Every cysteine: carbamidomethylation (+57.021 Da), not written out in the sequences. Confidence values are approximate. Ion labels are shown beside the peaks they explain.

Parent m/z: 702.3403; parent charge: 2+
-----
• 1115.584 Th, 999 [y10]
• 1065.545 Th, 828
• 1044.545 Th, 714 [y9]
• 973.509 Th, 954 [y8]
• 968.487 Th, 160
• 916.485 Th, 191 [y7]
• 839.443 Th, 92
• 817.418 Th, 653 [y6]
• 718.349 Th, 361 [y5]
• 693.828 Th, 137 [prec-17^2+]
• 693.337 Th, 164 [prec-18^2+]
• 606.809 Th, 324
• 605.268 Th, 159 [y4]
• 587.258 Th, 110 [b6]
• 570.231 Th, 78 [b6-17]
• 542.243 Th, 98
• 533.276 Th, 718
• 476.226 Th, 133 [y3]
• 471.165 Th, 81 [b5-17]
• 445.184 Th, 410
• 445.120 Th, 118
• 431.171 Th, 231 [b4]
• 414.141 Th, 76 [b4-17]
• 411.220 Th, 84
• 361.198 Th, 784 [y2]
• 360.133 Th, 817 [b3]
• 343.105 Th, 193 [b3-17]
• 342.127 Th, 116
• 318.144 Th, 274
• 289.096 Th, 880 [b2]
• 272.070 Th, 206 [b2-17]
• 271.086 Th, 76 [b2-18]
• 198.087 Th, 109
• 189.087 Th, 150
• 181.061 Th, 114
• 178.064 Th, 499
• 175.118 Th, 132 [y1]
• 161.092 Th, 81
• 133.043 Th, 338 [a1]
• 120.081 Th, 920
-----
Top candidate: CQAAGVVIEDWR
Confidence: high, 99%
Formula: C60H94N18O19S; Backbone bonds with an ion: 10 of 11; Neutral mass: 1402.666 Da; Cleavage: one end was not made by the enzyme

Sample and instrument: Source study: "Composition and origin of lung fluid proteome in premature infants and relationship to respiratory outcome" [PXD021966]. The sample under study is from Homo sapiens. Experimental condition: material: tracheal aspirate; clinical group: intubated premature infant with lung injury. Proteolytic enzyme: trypsin. The measurements used Q Exactive as the mass spectrometer and HCD for fragmentation.